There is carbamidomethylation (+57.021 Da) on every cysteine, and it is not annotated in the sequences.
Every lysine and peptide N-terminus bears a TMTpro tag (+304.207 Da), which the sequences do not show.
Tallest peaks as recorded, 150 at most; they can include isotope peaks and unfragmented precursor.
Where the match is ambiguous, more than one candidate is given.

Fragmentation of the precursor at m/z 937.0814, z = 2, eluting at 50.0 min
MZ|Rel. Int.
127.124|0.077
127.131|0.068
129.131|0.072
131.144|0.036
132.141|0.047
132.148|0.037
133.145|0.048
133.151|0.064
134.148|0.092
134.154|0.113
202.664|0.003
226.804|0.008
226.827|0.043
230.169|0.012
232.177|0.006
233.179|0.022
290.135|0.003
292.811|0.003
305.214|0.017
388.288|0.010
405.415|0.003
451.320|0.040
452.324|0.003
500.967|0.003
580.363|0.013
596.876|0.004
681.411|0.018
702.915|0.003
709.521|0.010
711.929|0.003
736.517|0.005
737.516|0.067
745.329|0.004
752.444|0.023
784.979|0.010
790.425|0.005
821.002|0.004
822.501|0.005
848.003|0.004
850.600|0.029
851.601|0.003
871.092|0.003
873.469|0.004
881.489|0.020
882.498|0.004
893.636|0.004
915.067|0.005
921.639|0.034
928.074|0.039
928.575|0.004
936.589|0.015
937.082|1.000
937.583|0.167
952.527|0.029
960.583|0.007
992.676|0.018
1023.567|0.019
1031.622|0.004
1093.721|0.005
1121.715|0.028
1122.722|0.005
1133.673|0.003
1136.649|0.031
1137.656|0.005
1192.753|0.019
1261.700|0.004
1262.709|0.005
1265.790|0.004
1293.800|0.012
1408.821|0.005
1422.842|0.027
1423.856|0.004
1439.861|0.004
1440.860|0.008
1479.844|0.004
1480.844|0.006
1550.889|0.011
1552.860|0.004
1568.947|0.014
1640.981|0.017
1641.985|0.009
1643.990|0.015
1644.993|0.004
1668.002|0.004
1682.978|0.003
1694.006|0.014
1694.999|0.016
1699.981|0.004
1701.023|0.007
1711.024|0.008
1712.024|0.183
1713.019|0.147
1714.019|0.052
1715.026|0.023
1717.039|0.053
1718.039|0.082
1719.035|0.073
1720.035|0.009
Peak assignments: 451.320 is y1 +K, 580.363 is y2 +E, 681.411 is y3 +T, 752.444 is y4 +A, 881.489 is y5 +E, 952.527 is y6 +A, 1023.567 is y7 +A, 1136.649 is y8 +L, 737.516 is b1 +K, 850.600 is b2 +L, 921.639 is b3 +A, 992.676 is b4 +A, 1121.715 is b5 +E, 1192.753 is b6 +A, 596.876 is b6++, 1293.800 is b7 +T, 1422.842 is b8 +E, 711.929 is b8++, 702.915 is b8-H2O++, 709.521 is a1, 893.636 is a3, 1093.721 is a5, 928.074 is prec-H2O++, 937.082 is prec++, 305.214 is cleaved tag, 127.124 is reporter ion, 127.131 is reporter ion, 129.131 is reporter ion, 131.144 is reporter ion, 132.141 is reporter ion, 132.148 is reporter ion, 133.145 is reporter ion, 133.151 is reporter ion, 134.148 is reporter ion, 134.154 is reporter ion, 452.324 is y1 13C, 851.601 is b2 13C, 882.498 is y5 13C, 928.575 is prec-H2O++ 13C, 937.583 is prec++ 13C, 1122.722 is b5 13C, 1137.656 is y8 13C, 1423.856 is b8 13C
Top hit: KLAAEATEK
Confidence: 99%
Monoisotopic mass: 1872.1502 Da
Cleavages seen: 8 of 8
Organism: Bdellovibrio bacteriovorus

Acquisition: Species of origin: Bdellovibrio bacteriovorus HD100. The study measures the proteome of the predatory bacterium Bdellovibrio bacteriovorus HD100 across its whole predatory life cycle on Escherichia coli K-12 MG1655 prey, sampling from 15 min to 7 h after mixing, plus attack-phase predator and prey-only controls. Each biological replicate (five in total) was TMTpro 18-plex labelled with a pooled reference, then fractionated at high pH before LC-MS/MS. Sample details: strain: HD100 and K-12 MG1655; material: cell pellet; genotype: wild type; medium: Ca/HEPES buffer. Protein cleavage by trypsin. What were the spectra measured on? Orbitrap Fusion Lumos.